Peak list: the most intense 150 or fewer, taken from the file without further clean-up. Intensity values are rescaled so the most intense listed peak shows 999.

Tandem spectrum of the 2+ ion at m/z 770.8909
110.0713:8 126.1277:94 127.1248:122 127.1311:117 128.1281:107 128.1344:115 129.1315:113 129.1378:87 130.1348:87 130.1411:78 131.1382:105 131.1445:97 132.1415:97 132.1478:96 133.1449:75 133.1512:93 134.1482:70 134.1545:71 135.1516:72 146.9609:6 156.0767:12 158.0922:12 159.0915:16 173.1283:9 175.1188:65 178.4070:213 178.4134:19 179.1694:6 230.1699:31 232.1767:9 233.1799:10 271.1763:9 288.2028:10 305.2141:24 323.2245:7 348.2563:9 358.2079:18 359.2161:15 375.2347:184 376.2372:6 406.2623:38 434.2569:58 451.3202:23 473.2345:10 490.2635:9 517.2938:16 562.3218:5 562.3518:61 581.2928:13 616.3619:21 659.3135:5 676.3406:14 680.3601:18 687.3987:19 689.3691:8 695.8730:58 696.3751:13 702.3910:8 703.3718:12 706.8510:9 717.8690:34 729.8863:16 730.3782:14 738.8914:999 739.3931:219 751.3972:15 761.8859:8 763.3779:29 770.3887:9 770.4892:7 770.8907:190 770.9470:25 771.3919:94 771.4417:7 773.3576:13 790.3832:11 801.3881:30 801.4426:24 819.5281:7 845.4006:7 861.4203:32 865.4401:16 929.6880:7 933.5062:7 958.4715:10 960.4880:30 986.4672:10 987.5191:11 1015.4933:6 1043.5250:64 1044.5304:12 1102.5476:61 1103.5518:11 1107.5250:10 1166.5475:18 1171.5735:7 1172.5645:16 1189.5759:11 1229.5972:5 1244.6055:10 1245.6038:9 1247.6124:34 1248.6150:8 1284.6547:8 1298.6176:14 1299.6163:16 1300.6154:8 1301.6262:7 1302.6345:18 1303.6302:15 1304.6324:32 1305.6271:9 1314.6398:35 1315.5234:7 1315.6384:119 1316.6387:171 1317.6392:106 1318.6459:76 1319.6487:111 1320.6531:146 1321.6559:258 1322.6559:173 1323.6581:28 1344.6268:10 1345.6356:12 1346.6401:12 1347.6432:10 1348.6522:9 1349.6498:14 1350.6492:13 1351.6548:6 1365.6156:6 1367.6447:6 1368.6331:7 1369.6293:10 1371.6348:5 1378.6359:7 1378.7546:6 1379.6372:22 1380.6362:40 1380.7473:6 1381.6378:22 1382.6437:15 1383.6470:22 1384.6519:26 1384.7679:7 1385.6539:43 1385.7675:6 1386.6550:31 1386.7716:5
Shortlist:
- [+304.2071]-EM[+15.9949]VANWDSLR	almost certain
Mods: a TMTpro tag on the N-terminus and oxidation on M2
Explained intensity: 61%
Backbone bonds with an ion: 9 of 9
Taxon: Homo sapiens
Measured neutral mass: 1539.767 Da
Order taken from the database: none
Fragment ions: p-CH4SO^2 at 738.8914, p-CH4SO^2 M+1 at 739.3931, p^2 at 770.8907, y(3) at 375.2347, reporter at 127.1248, reporter at 127.1311, reporter at 128.1344, reporter at 129.1315, reporter at 128.1281, reporter at 131.1382, reporter at 132.1415, reporter at 131.1445, reporter at 132.1478, reporter at 126.1277, p^2 M+1 at 771.3919, reporter at 133.1512, reporter at 130.1348, reporter at 129.1378, reporter at 130.1411, reporter at 133.1449, reporter at 135.1516, reporter at 134.1545, reporter at 134.1482, y(1) at 175.1188, y(9)-CH4SO at 1043.5250, b(7)-CH4SO at 1102.5476, b(1) at 434.2569, a(1) at 406.2623, y(7) at 861.4203, y(8) at 960.4880, b(5)-CH4SO at 801.4426, whole tag at 305.2141, b(3)-CH4SO at 616.3619, b(4)-CH4SO at 687.3987, y(3)-NH3 at 358.2079, b(7) at 1166.5475, b(3) at 680.3601, b(2)-CH4SO at 517.2938, b(5) at 865.4401, Imm-W at 159.0915, b(4) at 751.3972, y(5) at 676.3406, y(6)-NH3 at 773.3576, b(2) at 581.2928, y(9)-CH4SO M+1 at 1044.5304, y(1)-NH3 at 158.0922, b(8)-CH4SO at 1189.5759, b(6)-CH4SO at 987.5191, b(7)-CH4SO M+1 at 1103.5518, y(6) at 790.3832, y(9) at 1107.5250, y(4)-NH3 at 473.2345, y(2) at 288.2028, y(2)-NH3 at 271.1763, y(4) at 490.2635, p-H2O^2 at 761.8859, y(3) M+1 at 376.2372, y(5)-NH3 at 659.3135

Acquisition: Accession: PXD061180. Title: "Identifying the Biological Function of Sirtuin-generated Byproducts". Derived from Homo sapiens. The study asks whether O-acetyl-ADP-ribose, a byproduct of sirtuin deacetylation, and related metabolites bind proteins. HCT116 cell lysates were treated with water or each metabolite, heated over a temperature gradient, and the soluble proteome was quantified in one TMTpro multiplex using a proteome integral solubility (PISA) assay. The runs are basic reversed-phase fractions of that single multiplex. Enzymatic digestion was performed using trypsin. MS/MS on Orbitrap Fusion Lumos, fragmentation by HCD.